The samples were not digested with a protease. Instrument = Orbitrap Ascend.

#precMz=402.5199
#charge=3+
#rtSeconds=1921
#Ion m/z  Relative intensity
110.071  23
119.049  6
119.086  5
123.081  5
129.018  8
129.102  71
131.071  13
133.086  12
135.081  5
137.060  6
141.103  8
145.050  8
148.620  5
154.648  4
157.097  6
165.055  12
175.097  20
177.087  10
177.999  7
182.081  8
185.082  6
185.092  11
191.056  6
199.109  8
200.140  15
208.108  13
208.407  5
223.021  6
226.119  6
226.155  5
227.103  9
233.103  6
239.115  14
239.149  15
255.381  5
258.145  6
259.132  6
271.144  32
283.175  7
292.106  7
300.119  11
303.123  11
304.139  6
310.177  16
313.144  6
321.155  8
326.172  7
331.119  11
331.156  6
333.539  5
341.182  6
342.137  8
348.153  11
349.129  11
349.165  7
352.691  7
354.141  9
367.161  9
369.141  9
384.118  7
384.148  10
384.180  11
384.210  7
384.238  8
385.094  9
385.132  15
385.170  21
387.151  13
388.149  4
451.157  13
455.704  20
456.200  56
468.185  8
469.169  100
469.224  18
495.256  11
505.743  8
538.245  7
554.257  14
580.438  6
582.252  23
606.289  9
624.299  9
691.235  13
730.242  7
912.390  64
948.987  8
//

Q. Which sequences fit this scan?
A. HTDDIENAKY (99%)

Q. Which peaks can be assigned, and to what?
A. 469.169 [b4]; 582.252 [b5]; 110.071 [H immonium]; 310.177 [y2]; 239.115 [b2]; 554.257 [a5]; 451.157 [b4-H2O]; 495.256 [y4]; 624.299 [y5]; 354.141 [b3]; 606.289 [y5-H2O]; 182.081 [y1]; 304.139 [y5-NH3++]

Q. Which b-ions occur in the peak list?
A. b2, b3, b4 and b5.